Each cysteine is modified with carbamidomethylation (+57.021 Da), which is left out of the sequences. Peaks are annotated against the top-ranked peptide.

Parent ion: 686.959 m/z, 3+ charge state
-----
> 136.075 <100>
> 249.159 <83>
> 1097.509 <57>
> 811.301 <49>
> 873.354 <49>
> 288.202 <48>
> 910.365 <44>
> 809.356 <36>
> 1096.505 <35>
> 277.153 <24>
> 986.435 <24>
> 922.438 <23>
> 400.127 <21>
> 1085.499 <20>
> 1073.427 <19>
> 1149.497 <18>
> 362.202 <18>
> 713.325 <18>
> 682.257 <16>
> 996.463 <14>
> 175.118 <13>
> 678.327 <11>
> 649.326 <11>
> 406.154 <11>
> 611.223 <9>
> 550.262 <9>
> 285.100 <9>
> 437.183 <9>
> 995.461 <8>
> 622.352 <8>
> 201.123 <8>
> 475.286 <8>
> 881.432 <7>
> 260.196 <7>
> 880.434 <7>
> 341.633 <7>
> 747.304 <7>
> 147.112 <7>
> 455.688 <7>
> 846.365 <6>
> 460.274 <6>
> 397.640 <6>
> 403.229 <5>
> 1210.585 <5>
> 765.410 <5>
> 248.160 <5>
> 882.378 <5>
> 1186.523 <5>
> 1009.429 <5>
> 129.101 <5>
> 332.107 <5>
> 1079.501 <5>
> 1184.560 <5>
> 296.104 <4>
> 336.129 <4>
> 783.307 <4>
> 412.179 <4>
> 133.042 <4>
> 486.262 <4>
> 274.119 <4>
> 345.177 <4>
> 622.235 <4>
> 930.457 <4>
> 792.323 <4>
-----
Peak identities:
mz,ion
175.118,y(1)+
288.202,y(2)+
403.229,y(3)+
550.262,y(4)+
713.325,y(5)+
873.354,y(6)+
437.183,y(6)++
986.435,y(7)+
1149.497,y(8)+
285.100,b(2)+
400.127,b(3)+
611.223,b(5)+
682.257,b(6)+
341.633,b(6)++
811.301,b(7)+
406.154,b(7)++
910.365,b(8)+
455.688,b(8)++
1073.427,b(9)+
1186.523,b(10)+
486.262,y(4)-CH4SO+
649.326,y(5)-CH4SO+
809.356,y(6)-CH4SO+
922.438,y(7)-CH4SO+
1085.499,y(8)-CH4SO+
336.129,b(3)-CH4SO+
747.304,b(7)-CH4SO+
397.640,b(7)-NH3++
846.365,b(8)-CH4SO+
1009.429,b(9)-CH4SO+
783.307,a(7)+
882.378,a(8)+
249.159,YI-CO internal
274.119,IC internal
277.153,YI internal
412.179,PNAE internal
133.042,immonium C(cam)
136.075,immonium Y
Candidate peptides:
* M[+15.9949]HDPNAEVYICYM[+15.9949]DIR | 0.98
PTMs: oxidation on M1 and oxidation on M13 | Molecular formula: C87H131N23O29S3 | Calculated mass: 2057.8645 Da | Intensity explained: 74% | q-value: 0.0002 | Protein match: H(2)/formate:CoB-CoM heterodisulfide,ferredoxin reductase subunit A (hdrA, Q6LWL2) | Measured neutral mass: 2057.855 Da | Order taken from the database: M1-H2, P4-N5

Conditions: The sample comes from Methanococcus maripaludis. The sample: material: Strep-Tactin affinity-purified protein complexes. Enzymatic digestion was performed using trypsin. Instrument for these spectra: Orbitrap Fusion Lumos.